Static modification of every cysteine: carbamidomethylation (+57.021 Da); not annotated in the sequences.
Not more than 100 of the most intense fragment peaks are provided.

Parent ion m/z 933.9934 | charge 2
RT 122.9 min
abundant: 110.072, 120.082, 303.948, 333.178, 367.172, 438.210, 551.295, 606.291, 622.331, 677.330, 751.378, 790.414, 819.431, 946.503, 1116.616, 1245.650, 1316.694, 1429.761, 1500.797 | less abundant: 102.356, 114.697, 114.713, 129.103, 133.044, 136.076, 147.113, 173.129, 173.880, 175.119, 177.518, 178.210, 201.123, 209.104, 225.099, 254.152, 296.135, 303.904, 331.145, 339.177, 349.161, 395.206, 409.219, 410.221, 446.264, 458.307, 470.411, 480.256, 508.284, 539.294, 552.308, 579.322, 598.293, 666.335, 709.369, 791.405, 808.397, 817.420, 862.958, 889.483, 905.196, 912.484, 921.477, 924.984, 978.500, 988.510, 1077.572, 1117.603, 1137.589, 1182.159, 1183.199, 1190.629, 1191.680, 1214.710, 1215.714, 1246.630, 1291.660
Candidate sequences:
1) [Carbamyl]-VSHALAEGLGVIACIGEK | very likely
Modified residues: carbamylation on the N-terminus
Molecular formula: C80H135N23O26S
Mass error: +2.8 ppm
Explained intensity: 70%
Cleavages seen: 16 of 17
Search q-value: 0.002
Source protein: Triosephosphate isomerase (Tpi1, P17751)
Species: Mus musculus
Precursor neutral mass: 1865.972 Da
What each peak is: 147.113 [y1] | 333.178 [y3] | 446.264 [y4] | 606.291 [y5] | 677.330 [y6] | 790.414 [y7] | 889.483 [y8] | 946.503 [y9] | 1116.616 [y11] | 1245.650 [y12] | 1316.694 [y13] | 1429.761 [y14] | 1500.797 [y15] | 819.431 [y16²⁺] | 862.958 [y17²⁺] | 367.172 [b3] | 438.210 [b4] | 551.295 [b5] | 622.331 [b6] | 751.378 [b7] | 808.397 [b8] | 921.477 [b9] | 978.500 [b10] | 1077.572 [b11] | 539.294 [b11²⁺] | 129.103 [y1-H2O] | 349.161 [b3-H2O] | 339.177 [a3] | 924.984 [p-H2O²⁺] | 209.104 [HA internal] | 225.099 [SH internal] | 296.135 [SHA internal] | 331.145 [CIG internal] | 409.219 [SHAL internal] | 110.072 [H immonium] | 133.044 [C(cam) immonium]

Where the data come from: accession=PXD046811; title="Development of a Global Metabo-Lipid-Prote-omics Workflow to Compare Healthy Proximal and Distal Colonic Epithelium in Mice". The sample under study is from Mus musculus. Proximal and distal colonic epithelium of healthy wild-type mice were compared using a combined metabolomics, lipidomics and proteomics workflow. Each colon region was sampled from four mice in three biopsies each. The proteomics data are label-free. Experimental condition: genotype: wild type; health: healthy. The peptides come from proteins digested with trypsin. MS/MS on Q Exactive HF-X, fragmentation by HCD.